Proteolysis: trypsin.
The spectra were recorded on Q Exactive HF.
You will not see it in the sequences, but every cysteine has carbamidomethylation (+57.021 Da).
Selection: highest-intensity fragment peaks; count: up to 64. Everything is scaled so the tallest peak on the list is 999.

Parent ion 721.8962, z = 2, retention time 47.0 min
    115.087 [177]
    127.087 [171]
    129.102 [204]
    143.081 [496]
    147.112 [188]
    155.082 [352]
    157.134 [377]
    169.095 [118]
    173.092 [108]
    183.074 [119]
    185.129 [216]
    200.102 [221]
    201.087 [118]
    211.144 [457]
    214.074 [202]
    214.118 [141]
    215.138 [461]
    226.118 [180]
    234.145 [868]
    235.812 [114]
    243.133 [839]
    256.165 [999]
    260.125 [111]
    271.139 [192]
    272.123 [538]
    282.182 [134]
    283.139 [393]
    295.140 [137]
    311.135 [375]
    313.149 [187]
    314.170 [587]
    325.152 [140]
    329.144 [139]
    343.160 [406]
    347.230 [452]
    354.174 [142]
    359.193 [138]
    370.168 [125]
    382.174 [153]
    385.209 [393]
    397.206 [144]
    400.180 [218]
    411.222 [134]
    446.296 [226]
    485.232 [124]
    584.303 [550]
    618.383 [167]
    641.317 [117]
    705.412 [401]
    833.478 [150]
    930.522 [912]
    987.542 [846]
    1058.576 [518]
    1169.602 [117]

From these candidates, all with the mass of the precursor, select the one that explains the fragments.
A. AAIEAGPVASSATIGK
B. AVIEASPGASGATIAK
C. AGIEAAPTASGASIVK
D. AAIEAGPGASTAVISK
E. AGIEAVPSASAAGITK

D fits best.

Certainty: 0.99
Ion assignments: 115.087: a2 | 127.087: internal GP-CO | 129.102: y1-H2O | 143.081: b2 | 147.112: y1 | 155.082: internal GP | 157.134: internal AI-CO | 173.092: internal TA | 183.074: internal EA-H2O | 185.129: internal AI | 201.087: internal EA | 215.138: internal IE-CO | 226.118: internal AGP | 234.145: y2 | 243.133: internal IE | 256.165: b3 | 260.125: internal AST | 283.139: internal AGPG | 313.149: internal PGAS | 314.170: internal AIE | 347.230: y3 | 359.193: internal STAV | 385.209: b4 | 446.296: y4 | 485.232: internal PGASTA | 618.383: y6 | 705.412: y7 | 833.478: y9 | 930.522: y10 | 987.542: y11 | 1058.576: y12 | 1169.602: y13-H2O